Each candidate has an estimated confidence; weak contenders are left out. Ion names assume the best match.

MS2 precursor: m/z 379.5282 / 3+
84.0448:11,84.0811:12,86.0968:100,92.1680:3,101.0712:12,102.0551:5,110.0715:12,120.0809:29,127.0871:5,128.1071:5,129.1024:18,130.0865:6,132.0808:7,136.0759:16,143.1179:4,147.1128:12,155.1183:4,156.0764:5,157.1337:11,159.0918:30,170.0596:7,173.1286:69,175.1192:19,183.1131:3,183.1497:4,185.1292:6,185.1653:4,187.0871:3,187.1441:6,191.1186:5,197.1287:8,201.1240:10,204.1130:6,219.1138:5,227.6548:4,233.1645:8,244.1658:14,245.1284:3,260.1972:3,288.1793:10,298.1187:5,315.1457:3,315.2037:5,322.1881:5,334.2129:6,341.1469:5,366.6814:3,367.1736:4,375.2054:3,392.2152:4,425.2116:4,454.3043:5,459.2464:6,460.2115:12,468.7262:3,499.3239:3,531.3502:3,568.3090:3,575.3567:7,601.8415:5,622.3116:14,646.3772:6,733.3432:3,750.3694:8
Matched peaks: 175.1192 is y1, 322.1881 is y2, 459.2464 is y3, 622.3116 is y4, 750.3694 is y5, 468.7262 is y6^2, 201.1240 is b2, 733.3432 is y5-17, 367.1736 is y5-17^2, 460.2115 is y6-17^2, 183.1131 is b2-18, 173.1286 is a2, 84.0448 is Q-17 immonium, 101.0712 is Q immonium, 110.0715 is H immonium, 120.0809 is F immonium, 136.0759 is Y immonium, 159.0918 is W immonium
Rank 1: TVWQYHFR
Assignment confidence: 0.99
Mods: none
Calculated monoisotopic mass: 1135.5563 Da
Precursor mass error: +5.7 ppm
Intensity explained: 42%
Species: Mus musculus
Residues whose order the peaks leave open: T1-V2

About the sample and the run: organism=Mus musculus. Recorded for this sample: material: brain tryptic digest; dose: 100 ng peptide injected. Digestion protease: trypsin. Run on Q Exactive, fragmented with HCD.